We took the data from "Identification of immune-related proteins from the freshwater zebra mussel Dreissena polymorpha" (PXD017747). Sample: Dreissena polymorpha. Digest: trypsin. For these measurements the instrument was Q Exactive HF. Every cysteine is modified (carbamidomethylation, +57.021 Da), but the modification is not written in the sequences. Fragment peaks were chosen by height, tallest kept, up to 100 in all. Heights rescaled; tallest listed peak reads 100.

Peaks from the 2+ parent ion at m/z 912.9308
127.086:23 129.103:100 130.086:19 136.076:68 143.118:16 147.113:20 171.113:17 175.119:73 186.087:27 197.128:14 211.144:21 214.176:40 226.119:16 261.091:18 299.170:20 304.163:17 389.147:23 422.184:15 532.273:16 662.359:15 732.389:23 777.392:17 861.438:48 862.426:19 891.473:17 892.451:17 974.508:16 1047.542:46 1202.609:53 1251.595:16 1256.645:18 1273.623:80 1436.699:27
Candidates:
1) MEQYANNLESLVEER (very likely)
Modified residues: none | Calculated monoisotopic mass: 1823.8360 Da | Bonds covered: 10 of 14 | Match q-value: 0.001 | Protein: Guanylate cyclase (DPMN_031142, A0A9D4RGU3) | Residues: 1667-1681 | Taxon: Dreissena polymorpha | Order taken from the database: M1-E2, S10-L11, V12-E13
Fragment assignments: 1273.623 y11; 175.119 y1; 136.076 immonium Y; 1202.609 y10; 861.438 y7; 186.087 internal AN; 1436.699 y12; 389.147 b3; 732.389 y6; 261.091 b2; 304.163 y2; 974.508 y8; 532.273 y4